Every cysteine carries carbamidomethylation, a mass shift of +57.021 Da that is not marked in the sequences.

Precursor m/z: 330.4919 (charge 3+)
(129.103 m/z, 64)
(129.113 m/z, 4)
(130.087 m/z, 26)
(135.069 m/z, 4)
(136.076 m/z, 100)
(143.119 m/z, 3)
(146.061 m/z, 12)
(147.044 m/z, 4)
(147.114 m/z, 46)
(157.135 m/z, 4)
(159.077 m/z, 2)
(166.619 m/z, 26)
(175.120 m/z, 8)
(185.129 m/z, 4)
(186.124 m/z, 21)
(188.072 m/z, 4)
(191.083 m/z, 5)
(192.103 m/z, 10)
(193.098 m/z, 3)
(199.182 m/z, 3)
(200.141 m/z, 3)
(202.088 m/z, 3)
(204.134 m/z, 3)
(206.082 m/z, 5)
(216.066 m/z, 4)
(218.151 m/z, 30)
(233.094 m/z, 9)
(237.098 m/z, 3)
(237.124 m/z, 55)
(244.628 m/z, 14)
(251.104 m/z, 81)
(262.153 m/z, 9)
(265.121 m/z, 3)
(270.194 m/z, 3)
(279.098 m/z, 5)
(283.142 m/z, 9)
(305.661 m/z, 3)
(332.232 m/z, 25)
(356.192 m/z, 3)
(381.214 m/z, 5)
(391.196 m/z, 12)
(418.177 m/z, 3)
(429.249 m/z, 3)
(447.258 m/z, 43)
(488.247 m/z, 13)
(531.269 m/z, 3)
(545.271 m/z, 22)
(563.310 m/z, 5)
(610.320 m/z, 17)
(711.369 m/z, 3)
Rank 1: DYTYDGKK
Confidence in the match: 98%
Also possible: none close
Modifications: none; Elemental formula: C44H64N10O16; Theoretical neutral mass: 988.4502 Da; Mass error: +3.7 ppm; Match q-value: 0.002; From protein: AT4G23670 protein (At4g23670, Q9SUR0); Organism: Arabidopsis thaliana; Cleavage: one end was not made by the enzyme; Order taken from the database: D1-Y2, G6-K7
Matched peaks: 136.076 immonium Y, 251.104 a2, 129.103 y1-H2O, 237.124 YT-CO internal, 147.114 y1, 447.258 y4, 166.619 y3++, 130.087 y1-NH3, 332.232 y3, 186.124 GK internal, 610.320 y5, 279.098 b2, 711.369 y6, 356.192 y6++, 265.121 YT internal, 305.661 y5++, 429.249 y4-H2O

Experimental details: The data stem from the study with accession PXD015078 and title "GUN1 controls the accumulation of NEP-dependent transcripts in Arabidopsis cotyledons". The sample under study is from Arabidopsis thaliana. Recorded for this sample: strain: Col-0; genotype: wild type; material: seedlings (cotyledons); treatment: lincomycin; time: 6 days after sowing; extract: soluble protein fraction. Protein cleavage by trypsin. Spectra from Q Exactive.